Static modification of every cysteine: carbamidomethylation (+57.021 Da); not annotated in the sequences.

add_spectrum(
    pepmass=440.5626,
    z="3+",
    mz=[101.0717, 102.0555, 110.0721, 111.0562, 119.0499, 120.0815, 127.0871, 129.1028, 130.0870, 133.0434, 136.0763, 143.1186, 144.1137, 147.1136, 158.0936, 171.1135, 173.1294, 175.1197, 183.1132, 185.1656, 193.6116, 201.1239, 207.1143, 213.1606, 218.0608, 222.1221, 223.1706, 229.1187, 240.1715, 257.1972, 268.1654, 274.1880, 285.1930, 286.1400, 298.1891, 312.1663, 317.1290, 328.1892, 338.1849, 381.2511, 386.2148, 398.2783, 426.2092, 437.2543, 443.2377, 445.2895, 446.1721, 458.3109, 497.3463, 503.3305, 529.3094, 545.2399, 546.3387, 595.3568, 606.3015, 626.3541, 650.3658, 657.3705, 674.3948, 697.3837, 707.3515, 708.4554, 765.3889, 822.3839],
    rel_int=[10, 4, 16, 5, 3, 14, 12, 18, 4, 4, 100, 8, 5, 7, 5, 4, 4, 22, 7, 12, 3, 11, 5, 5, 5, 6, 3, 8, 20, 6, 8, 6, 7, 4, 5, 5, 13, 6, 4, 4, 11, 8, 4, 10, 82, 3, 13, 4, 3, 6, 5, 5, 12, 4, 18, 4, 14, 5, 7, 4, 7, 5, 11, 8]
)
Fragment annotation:
| m/z | ion |
|---|---|
| 175.12 | y1 +R |
| 274.19 | y2 +V |
| 445.29 | y3 +K(carb) |
| 546.34 | y4 +T |
| 674.39 | y5 +Q |
| 218.06 | b2 +CG |
| 317.13 | b3 +V |
| 446.17 | b4 +E |
| 545.24 | b5 +V |
| 158.09 | y1-NH3 |
| 529.31 | y4-NH3 |
| 657.37 | y5-NH3 |
| 133.04 | a1 |
| 101.07 | immonium Q |
| 102.06 | immonium E |
Peptide call: CGVEVTQTK(carb)VR
Confidence: highly likely, 90%
Modified residues: carbamylation on K9
Formula: C53H94N18O19S
Monoisotopic mass: 1318.6663 Da
Precursor mass error: -0.3 ppm
Explained intensity: 18%
Bonds covered: 9 of 10
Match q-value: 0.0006
From protein: DNA-directed RNA polymerase subunit beta' (rpoC, A0A7H8UAG5)
Location: 88-98
Protein's organism: Enterobacter cloacae

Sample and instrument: This sample is of Enterobacter cloacae origin. Experimental condition: strain: ATCC 23355; material: cell lysate; extract: streptavidin enrichment of click-labelled proteins. Protease used: trypsin. Measured on Q Exactive Plus. These are deconvoluted peaks, so an ion of higher charge, the precursor included, can appear at its 1+ m/z.